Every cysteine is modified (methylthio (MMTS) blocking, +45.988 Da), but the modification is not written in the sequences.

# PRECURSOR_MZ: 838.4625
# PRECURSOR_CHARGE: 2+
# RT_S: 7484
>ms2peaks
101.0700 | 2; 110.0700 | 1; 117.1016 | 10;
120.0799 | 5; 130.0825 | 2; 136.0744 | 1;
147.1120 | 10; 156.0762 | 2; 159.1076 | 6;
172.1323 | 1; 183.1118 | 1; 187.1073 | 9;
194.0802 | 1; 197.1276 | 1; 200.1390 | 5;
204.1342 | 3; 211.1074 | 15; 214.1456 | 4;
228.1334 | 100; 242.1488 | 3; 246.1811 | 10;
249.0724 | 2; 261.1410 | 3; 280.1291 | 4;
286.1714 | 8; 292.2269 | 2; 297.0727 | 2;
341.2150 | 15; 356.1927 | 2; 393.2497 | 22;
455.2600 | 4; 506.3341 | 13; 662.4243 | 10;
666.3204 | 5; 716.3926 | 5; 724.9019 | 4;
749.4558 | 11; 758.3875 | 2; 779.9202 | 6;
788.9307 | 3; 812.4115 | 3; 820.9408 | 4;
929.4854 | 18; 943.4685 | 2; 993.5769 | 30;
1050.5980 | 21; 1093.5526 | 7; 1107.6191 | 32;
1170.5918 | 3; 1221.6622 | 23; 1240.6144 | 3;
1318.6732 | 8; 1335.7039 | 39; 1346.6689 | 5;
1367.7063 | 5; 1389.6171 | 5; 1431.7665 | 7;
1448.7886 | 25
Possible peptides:
1) VQINNGGPFSGVIFVK - very strong, 99%
Chemical formula: C78H122N20O21
Calculated mass: 1674.9093 Da
Share of listed intensity explained: 78%
Cleavages seen: 13 of 15
From protein: ZP domain-containing protein (HPBE_LOCUS6193, A0A3P7Y3L6)
Taxon: Heligmosomoides polygyrus
Order taken from the database: P8-F9, G11-V12
Peak labels: Q immonium at 101.0700, F immonium at 120.0799, y1 at 147.1120, a2 at 200.1390, b2-NH3 at 211.1074, b2 at 228.1334, internal QI at 242.1488, y2 at 246.1811, b3 at 341.2150, internal QIN at 356.1927, y3 at 393.2497, b4 at 455.2600, y4 at 506.3341, y6 at 662.4243, b7-NH3 at 666.3204, y14++ at 724.9019, y7 at 749.4558, y15-H2O++ at 779.9202, y15++ at 788.9307, y9 at 993.5769, y10 at 1050.5980, y11 at 1107.6191, b12 at 1170.5918, y12 at 1221.6622, y13-NH3 at 1318.6732, y13 at 1335.7039, y14-NH3 at 1431.7665, y14 at 1448.7886

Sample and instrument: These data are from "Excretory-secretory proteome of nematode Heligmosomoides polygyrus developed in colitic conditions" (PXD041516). The sample was prepared from Heligmosomoides polygyrus bakeri. Sample details: material: excretory-secretory products; time: L4 stage (6 days post infection). The digesting enzyme was trypsin. Tandem mass spectra were obtained on LTQ Orbitrap Elite.